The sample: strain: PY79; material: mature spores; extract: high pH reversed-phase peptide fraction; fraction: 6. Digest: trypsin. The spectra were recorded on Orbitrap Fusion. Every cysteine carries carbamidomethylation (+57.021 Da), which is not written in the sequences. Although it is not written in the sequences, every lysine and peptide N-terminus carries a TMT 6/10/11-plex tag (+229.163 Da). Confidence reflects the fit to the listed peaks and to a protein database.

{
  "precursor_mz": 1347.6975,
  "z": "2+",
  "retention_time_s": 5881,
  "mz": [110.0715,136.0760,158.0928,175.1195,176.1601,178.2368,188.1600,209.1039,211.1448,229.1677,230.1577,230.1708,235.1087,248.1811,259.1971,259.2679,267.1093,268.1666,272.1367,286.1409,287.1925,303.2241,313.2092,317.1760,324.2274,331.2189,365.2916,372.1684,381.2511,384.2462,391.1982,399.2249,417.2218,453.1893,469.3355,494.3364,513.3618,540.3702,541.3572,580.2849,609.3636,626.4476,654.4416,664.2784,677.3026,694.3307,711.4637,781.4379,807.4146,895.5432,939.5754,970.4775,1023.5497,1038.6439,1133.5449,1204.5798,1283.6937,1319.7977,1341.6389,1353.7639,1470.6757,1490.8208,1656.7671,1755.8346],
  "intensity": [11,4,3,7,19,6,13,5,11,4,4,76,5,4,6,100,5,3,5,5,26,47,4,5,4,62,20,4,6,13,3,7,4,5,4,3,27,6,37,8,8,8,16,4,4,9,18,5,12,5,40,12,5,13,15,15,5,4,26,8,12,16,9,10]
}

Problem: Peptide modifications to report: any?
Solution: None to report.

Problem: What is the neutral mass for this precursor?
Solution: It comes to 2693.380 Da, via (m/z − 1.00728) × 2.

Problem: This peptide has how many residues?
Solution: 20 amino acid residues.

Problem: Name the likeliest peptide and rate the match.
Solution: TPILGLDVWEHAYYLNYQNR
Reliability: 99%
Next best: none

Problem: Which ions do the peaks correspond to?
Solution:
| m/z | ion |
|---|---|
| 110.0715 | immonium H |
| 136.0760 | immonium Y |
| 158.0928 | y1-17 |
| 175.1195 | y1 |
| 209.1039 | int. HA |
| 211.1448 | int. PI |
| 230.1708 | cleaved tag |
| 235.1087 | int. AY |
| 267.1093 | int. EH |
| 272.1367 | y2-17 |
| 286.1409 | int. GLD |
| 303.2241 | a1 |
| 324.2274 | int. PIL |
| 331.2189 | b1 |
| 372.1684 | int. HAY |
| 381.2511 | int. PILG |
| 391.1982 | int. YLN |
| 399.2249 | int. LGLD |
| 417.2218 | y3 |
| 453.1893 | int. WEH |
| 494.3364 | int. PILGL |
| 513.3618 | a3 |
| 541.3572 | b3 |
| 580.2849 | y4 |
| 609.3636 | int. PILGLD |
| 626.4476 | a4 |
| 654.4416 | b4 |
| 677.3026 | y5-17 |
| 694.3307 | y5 |
| 711.4637 | b5 |
| 781.4379 | b12^2 |
| 807.4146 | y6 |
| 939.5754 | b7 |
| 970.4775 | y7 |
| 1038.6439 | b8 |
| 1133.5449 | y8 |
| 1204.5798 | y9 |
| 1341.6389 | y10 |
| 1353.7639 | b10 |
| 1470.6757 | y11 |
| 1490.8208 | b11 |
| 1656.7671 | y12 |
| 1755.8346 | y13 |

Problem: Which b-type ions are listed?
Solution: b1, b3, b4, b5, b7, b8, b10, b11 and b12.